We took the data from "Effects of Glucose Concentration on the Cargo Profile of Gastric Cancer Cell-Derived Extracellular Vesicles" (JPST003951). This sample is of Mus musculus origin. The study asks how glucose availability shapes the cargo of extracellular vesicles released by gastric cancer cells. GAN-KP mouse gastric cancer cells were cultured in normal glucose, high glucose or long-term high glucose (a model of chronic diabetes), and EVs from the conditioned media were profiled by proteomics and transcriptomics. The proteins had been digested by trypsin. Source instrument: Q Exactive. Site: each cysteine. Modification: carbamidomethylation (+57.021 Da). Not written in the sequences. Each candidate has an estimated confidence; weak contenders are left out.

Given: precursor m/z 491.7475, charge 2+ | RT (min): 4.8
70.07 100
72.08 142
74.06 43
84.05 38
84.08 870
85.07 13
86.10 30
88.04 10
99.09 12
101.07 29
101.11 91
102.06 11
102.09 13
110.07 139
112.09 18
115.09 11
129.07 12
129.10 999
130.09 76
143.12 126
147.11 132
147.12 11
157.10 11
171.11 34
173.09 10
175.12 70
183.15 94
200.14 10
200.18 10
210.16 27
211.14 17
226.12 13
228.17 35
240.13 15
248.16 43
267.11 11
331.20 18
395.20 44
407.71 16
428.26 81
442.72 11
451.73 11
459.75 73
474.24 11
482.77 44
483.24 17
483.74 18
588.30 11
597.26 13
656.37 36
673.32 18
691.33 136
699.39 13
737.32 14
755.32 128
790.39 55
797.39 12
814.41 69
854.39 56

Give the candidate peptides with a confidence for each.
* KVGTSDM(+15.99)TK: 99%

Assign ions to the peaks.
72.08: immonium V, 74.06: immonium T, 84.08: immonium K-17, 88.04: immonium D, 101.11: a1, 129.10: y1-18, 130.09: y1-17, 147.11: y1, 200.18: a2, 210.16: b2-18, 211.14: b2-17, 228.17: b2, 248.16: y2, 331.20: y3-64, 395.20: y3, 459.75: precursor-64^2+, 483.24: precursor-17^2+, 483.74: precursor-17^2+ iso1, 588.30: b6, 597.26: y5, 691.33: y7-64, 737.32: y7-18, 755.32: y7, 790.39: y8-64, 854.39: y8

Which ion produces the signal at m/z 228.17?
m/z 228.17 = b2; the first 2 residues (KV), charge 1+.

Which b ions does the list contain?
b2 and b6.

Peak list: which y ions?
y1, y2, y3, y5, y7 and y8.

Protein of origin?
Cation-independent mannose-6-phosphate receptor (Igf2r, Q07113), residues 2199 to 2207.